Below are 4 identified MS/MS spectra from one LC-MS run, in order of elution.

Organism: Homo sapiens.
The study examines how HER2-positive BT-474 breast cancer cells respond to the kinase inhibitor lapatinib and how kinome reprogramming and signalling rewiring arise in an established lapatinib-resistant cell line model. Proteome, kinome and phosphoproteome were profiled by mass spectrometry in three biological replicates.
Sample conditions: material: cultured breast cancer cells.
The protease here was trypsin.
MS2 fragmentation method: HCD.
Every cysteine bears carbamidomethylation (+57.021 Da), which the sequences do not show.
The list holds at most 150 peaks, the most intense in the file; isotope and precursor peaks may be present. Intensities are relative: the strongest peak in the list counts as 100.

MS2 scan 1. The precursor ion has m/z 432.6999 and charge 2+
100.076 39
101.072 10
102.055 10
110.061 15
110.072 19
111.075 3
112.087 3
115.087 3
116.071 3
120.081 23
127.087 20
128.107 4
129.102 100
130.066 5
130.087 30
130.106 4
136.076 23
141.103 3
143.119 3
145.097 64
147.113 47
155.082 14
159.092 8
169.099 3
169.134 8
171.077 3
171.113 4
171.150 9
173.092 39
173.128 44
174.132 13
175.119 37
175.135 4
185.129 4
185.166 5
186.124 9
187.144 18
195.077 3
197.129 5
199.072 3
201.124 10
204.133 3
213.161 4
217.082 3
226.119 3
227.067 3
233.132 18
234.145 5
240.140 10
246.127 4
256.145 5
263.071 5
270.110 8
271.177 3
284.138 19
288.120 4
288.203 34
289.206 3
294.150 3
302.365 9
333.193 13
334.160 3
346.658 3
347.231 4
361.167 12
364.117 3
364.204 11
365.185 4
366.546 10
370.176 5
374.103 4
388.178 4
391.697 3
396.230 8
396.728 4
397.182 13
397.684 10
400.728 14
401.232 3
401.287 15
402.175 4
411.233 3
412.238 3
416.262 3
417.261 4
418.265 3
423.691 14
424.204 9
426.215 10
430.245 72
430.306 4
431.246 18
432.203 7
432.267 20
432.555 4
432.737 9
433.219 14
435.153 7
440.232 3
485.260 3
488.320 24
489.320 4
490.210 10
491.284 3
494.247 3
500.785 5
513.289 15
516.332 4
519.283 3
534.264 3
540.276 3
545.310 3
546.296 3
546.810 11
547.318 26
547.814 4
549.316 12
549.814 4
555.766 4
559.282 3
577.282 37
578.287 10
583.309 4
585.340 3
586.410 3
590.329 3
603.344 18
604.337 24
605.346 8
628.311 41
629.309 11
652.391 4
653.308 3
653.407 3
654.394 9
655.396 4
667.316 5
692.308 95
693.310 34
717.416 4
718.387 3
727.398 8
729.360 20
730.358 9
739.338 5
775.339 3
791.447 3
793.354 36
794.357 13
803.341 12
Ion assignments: 147.113: y1 +K, 333.193: y2 +W, 430.245: y3 +P, 577.282: y4 +M[Oxidation], 692.308: y5 +D, 346.658: y5^2, 793.354: y6 +T, 397.182: y6^2, 173.092: b2 +AT, 288.120: b3 +D, 435.153: b4 +M[Oxidation], 129.102: y1-H2O, 130.087: y1-NH3, 412.238: y3-H2O, 628.311: y5-CH4SO, 729.360: y6-CH4SO, 775.339: y6-H2O, 365.185: y6-CH4SO^2, 388.178: y6-H2O^2, 155.082: b2-H2O, 270.110: b3-H2O, 145.097: a2, 423.691: precursor-H2O^2, 364.117: internal TDM[Oxidation], 159.092: W immonium, 130.106: y1-H2O iso1, 397.684: y6^2 iso1, 431.246: y3 iso1, 578.287: y4 iso1, 629.309: y5-CH4SO iso1, 693.310: y5 iso1, 730.358: y6-CH4SO iso1, 794.357: y6 iso1
Ranked matches: {"ATDM[Oxidation]PWK": "99%"}
Explained intensity: 45% | Source protein: Serine/threonine-protein kinase MRCK alpha (CDC42BPA, Q5VT25) | Organism: Homo sapiens

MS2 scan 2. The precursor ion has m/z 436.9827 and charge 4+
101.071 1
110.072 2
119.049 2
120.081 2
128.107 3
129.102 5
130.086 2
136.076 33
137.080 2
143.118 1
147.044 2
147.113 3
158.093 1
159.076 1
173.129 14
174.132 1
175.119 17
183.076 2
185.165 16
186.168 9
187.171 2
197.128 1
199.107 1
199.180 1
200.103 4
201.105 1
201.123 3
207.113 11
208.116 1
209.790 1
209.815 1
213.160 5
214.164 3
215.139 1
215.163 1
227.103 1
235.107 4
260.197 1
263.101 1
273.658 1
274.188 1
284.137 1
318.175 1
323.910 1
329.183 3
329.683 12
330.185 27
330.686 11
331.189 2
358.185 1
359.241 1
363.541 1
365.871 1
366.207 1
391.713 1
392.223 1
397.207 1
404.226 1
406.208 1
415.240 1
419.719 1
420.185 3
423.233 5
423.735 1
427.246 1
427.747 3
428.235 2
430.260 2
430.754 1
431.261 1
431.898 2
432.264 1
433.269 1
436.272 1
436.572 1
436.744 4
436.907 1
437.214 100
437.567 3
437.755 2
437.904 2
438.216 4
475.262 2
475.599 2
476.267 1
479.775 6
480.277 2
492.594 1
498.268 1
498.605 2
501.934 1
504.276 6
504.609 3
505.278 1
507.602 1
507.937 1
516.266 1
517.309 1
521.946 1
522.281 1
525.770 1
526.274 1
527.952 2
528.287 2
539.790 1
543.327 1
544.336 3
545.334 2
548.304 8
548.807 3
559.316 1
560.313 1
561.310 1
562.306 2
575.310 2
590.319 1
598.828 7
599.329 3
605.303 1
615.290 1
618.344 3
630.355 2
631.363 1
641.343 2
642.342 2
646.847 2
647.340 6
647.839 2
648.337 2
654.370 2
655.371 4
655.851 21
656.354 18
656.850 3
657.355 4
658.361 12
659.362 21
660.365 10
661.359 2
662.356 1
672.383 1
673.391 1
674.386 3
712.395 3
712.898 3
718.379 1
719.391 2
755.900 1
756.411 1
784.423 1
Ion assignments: 175.119: y1 +R, 273.658: y4^2 +QSR, 423.233: y7^2 +GIE, 479.775: y8^2 +L, 548.304: y9^2 +H, 365.871: y9^3, 598.828: y10^2 +T, 655.851: y11^2 +N, 712.395: y12^2 +I, 475.262: y12^3, 755.900: y13^2 +S, 504.276: y13^3, 527.952: y14^3 +A, 235.107: b2 +YA, 158.093: y1-NH3, 539.790: y9-NH3^2, 590.319: y10-NH3^2, 646.847: y11-H2O^2, 647.340: y11-NH3^2, 207.113: a2, 329.183: internal INT, 101.071: Q immonium, 110.072: H immonium, 136.076: Y immonium, 137.080: Y immonium iso1, 208.116: a2 iso1, 423.735: y7^2 iso1, 475.599: y12^3 iso1, 480.277: y8^2 iso1, 504.609: y13^3 iso1, 528.287: y14^3 iso1, 548.807: y9^2 iso1, 599.329: y10^2 iso1, 647.839: y11-NH3^2 iso1, 648.337: y11-NH3^2 iso2, 656.354: y11^2 iso1, 656.850: y11^2 iso2, 657.355: y11^2 iso3, 712.898: y12^2 iso1
Ranked matches: {"YASINTHLGIEQSRR": "99%"}
Explained intensity: 33%

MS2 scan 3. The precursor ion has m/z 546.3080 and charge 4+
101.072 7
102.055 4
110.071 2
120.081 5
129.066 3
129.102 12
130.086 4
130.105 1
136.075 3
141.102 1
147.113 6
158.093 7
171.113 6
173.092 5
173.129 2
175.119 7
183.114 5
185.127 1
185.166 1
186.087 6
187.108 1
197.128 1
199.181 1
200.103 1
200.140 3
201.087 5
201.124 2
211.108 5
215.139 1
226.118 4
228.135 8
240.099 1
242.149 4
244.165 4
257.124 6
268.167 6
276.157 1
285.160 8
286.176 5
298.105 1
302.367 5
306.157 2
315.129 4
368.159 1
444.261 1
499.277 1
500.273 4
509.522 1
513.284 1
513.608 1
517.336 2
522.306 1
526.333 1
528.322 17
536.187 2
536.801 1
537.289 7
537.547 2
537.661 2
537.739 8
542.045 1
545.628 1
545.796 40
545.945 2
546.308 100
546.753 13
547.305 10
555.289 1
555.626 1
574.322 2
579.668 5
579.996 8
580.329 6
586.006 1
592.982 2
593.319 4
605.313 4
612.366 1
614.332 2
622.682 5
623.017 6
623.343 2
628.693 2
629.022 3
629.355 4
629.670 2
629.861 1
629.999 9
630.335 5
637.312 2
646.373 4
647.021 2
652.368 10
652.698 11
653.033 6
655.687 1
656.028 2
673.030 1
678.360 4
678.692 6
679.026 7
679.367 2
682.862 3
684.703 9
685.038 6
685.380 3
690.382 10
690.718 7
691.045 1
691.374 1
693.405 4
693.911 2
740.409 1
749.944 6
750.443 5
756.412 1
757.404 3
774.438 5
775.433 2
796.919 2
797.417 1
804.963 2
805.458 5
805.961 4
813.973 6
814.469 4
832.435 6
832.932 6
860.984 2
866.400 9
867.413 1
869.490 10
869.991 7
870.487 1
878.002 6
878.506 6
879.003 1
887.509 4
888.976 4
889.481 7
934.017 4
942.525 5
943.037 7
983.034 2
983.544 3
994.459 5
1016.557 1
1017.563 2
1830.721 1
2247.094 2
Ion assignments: 147.113: y1 +K, 276.157: y2 +E, 517.336: y4 +KL, 646.373: y5 +E, 774.438: y6 +Q, 887.509: y7 +L, 444.261: y7^2, 1016.557: y8 +E, 629.355: y10^2 +IQ, 693.405: y11^2 +K, 749.944: y12^2 +L, 813.973: y13^2 +Q, 878.002: y14^2 +Q, 942.525: y15^2 +E, 628.693: y15^3, 652.368: y16^3 +A, 690.382: y17^3 +N, 228.135: b2 +IN, 129.102: y1-H2O, 130.086: y1-NH3, 756.412: y6-H2O, 757.404: y6-NH3, 500.273: y8-NH3^2, 804.963: y13-H2O^2, 805.458: y13-NH3^2, 869.490: y14-NH3^2, 934.017: y15-NH3^2, 211.108: b2-NH3, 888.976: b15-NH3^2, 200.140: a2, 542.045: precursor-NH3^4, 546.308: precursor^4, 315.129: internal NAE, 101.072: Q immonium, 102.055: E immonium, 130.105: y1-H2O iso1, 629.022: y15^3 iso1, 629.861: y10^2 iso1, 652.698: y16^3 iso1, 653.033: y16^3 iso2, 690.718: y17^3 iso1, 693.911: y11^2 iso1, 750.443: y12^2 iso1, 805.961: y13-NH3^2 iso1, 814.469: y13^2 iso1, 869.991: y14-NH3^2 iso1, 870.487: y14-NH3^2 iso2, 878.506: y14^2 iso1, 879.003: y14^2 iso2, 889.481: b15-NH3^2 iso1, 1017.563: y8 iso1
Ranked matches: {"INAEQQLKIQELQEKLEK": "99%"}
Explained intensity: 45% | Source protein: Citron Rho-interacting kinase (CIT, O14578) | Organism: Homo sapiens

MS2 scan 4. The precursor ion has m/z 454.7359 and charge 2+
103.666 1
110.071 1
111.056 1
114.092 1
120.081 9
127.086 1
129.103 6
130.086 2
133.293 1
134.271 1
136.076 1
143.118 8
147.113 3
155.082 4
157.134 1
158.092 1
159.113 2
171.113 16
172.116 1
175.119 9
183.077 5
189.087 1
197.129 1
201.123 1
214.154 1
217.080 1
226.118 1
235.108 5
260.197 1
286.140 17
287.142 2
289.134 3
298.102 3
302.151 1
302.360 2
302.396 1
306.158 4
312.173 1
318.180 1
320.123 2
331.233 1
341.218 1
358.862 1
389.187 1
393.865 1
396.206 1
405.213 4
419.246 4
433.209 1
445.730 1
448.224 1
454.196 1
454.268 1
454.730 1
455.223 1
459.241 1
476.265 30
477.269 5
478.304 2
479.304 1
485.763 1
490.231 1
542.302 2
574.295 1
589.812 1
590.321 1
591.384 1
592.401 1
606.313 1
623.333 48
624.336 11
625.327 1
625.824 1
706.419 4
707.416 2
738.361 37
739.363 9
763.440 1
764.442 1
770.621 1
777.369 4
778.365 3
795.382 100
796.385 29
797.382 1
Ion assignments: 175.119: y1 +R, 306.158: y2 +M, 419.246: y3 +L, 476.265: y4 +G, 623.333: y5 +F, 312.173: y5^2, 738.361: y6 +D, 795.382: y7 +G, 171.113: b2 +IG, 286.140: b3 +D, 433.209: b4 +F, 490.231: b5 +G, 158.092: y1-NH3, 289.134: y2-NH3, 459.241: y4-NH3, 606.313: y5-NH3, 777.369: y7-H2O, 389.187: y7-H2O^2, 143.118: a2, 405.213: a4, 445.730: precursor-H2O^2, 302.151: internal GLM, 318.180: internal FGL, 320.123: internal GDF, 120.081: F immonium, 172.116: b2 iso1, 287.142: b3 iso1, 477.269: y4 iso1, 624.336: y5 iso1, 739.363: y6 iso1, 778.365: y7-H2O iso1, 796.385: y7 iso1, 797.382: y7 iso2
Ranked matches: {"IGDFGLMR": "99%"}
Explained intensity: 84% | Source protein: Activated CDC42 kinase 1 (TNK2, Q07912) | Organism: Homo sapiens